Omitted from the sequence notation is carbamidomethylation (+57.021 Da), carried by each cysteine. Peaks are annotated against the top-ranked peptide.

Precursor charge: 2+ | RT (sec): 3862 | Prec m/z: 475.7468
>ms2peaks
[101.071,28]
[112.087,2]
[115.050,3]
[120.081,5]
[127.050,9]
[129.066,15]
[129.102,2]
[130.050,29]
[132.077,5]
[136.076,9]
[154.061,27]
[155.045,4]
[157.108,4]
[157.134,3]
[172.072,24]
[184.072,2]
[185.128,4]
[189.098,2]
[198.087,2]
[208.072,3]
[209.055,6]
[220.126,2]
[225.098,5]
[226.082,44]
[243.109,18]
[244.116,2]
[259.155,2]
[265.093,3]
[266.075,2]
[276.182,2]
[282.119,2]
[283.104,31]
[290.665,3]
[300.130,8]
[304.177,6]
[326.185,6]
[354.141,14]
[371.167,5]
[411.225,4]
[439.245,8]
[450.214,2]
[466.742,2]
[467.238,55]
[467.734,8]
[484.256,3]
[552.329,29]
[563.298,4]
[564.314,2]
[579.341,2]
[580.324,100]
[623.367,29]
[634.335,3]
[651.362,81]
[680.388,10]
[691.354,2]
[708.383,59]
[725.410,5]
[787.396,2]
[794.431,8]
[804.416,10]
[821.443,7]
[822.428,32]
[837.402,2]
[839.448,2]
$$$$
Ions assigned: none made
Best match: no reliable match

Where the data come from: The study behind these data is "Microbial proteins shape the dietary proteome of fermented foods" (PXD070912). Sample details: material: tempeh; extract: SDS lysate, S-Trap tryptic peptides. The digestion used trypsin. The measurements used Orbitrap Exploris 480 as the mass spectrometer and HCD for fragmentation.